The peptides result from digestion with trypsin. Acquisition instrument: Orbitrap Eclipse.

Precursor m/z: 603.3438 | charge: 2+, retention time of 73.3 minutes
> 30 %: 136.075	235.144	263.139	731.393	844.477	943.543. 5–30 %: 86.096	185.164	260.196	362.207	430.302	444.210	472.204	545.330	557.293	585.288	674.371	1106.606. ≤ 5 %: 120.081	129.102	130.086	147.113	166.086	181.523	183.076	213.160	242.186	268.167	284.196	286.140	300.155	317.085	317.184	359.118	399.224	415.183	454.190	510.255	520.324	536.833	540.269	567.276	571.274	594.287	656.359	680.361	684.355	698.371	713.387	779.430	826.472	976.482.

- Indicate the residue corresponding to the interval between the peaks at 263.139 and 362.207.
  The residue mass of valine (V) is 99.068, which matches the gap of 99.068.

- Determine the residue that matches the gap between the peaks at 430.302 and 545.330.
  With a residue mass of 115.027, aspartate (D) matches the gap of 115.028.

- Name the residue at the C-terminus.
  K = lysine.

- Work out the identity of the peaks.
  y1 +K (147.113), y2 +L (260.196), y4 +GI (430.302), y5 +D (545.330), y6 +E (674.371), y7 +G (731.393), y8 +I (844.477), y9 +V (943.543), y10 +Y (1106.606), b2 +VY (263.139), b3 +V (362.207), y1-H2O (129.102), y1-NH3 (130.086), y2-H2O (242.186), y6-H2O (656.359), y7-H2O (713.387), y8-H2O (826.472), a2 (235.144), int VI-CO (185.164), int VI (213.160), int GIL (284.196), int DGI (286.140), int IGE (300.155), int GEDG (359.118), int VIGE (399.224), int IGED (415.183), immonium L/I (86.096), immonium Y (136.075)

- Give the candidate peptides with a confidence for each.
  VYVIGEDGILK
How sure: 0.99

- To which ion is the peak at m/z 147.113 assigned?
  m/z 147.113 is due to y1, that is, the last residue (K), charge 1+.